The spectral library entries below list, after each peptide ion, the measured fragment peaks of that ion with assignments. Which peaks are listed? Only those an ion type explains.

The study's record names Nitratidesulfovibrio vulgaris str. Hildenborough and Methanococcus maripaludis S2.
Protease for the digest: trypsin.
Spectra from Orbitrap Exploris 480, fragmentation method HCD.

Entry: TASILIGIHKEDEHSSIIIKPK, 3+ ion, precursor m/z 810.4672
129.102 39 y1-H2O
145.097 36 a2
173.092 36 b2
226.155 23 y2-H2O
242.114 28 b3-H2O
244.166 99 y2
260.125 36 b3
355.198 46 b4-H2O
372.262 27 y3
373.209 28 b4
458.298 12 a5
468.282 27 b5-H2O
486.291 32 b5
576.344 16 y10^2+
598.430 13 y5
753.104 29 y20^3+
762.427 14 y13^2+
772.912 14 b14^2+
798.540 14 y7
804.470 24 precursor-H2O^3+
804.796 42 precursor-NH3^3+
830.956 37 y14^2+
885.580 23 y8
907.502 24 y16-NH3^2+
916.011 95 y16^2+
964.041 12 y17-NH3^2+
972.552 77 y17^2+
973.047 100 y17^2+ iso1
1029.100 62 y18^2+
1093.623 18 b20^2+
1129.161 32 y20^2+
Conf.: almost certain, 99%